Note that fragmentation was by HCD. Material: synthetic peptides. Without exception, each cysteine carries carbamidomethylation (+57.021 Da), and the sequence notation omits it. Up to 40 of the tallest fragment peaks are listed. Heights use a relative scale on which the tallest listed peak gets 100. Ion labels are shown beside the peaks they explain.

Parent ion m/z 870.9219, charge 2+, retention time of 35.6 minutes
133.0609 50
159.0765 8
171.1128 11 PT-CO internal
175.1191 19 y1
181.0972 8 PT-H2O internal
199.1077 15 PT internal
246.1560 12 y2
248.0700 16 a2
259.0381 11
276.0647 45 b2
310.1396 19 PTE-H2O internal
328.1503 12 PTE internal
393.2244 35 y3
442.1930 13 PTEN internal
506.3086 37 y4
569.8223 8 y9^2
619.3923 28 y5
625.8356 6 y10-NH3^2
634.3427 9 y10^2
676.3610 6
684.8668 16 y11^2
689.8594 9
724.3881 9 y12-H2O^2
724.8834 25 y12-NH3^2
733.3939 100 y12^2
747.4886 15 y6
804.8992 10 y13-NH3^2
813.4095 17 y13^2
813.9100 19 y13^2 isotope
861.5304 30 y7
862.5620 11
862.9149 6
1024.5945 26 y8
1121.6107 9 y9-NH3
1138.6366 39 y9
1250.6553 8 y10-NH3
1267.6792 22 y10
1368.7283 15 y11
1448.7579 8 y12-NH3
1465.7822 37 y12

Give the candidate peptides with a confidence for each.
DCPTENYNKIIFAR, near certain, 99%

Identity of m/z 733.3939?
Assignment for m/z 733.3939: y12^2, i.e. the last 12 residues (PTENYNKIIFAR), charge 2+.

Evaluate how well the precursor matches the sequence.
Expected m/z 870.9223; deviation -0.5 ppm.